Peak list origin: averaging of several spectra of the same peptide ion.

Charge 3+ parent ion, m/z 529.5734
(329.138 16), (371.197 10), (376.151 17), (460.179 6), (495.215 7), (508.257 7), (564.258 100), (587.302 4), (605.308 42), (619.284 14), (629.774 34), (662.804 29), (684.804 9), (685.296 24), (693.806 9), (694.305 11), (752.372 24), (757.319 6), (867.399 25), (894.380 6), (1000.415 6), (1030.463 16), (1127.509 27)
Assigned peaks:
  371.197 y3
  508.257 y4
  605.308 y5
  752.372 y6
  867.399 y7
  1030.463 y8
  1127.509 y9
  564.258 y9++
  629.774 y10++
  693.806 y11++
  329.138 b3
  460.179 b4
  587.302 y5-H2O
  684.804 y11-H2O++
  685.296 y11-NH3++
  376.151 int(PYD)
  757.319 int(PYDFPH)
  694.305 y11++ M+1
Possible sequences:
* AEQMPYDFPHHSK: 99%
Mods: none
Formula: C71H99N19O21S
Theoretical neutral mass: 1585.6984 Da
Share of listed intensity explained: 86%

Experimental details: The sample derives from Zea mays. Fragment ions were generated by CID.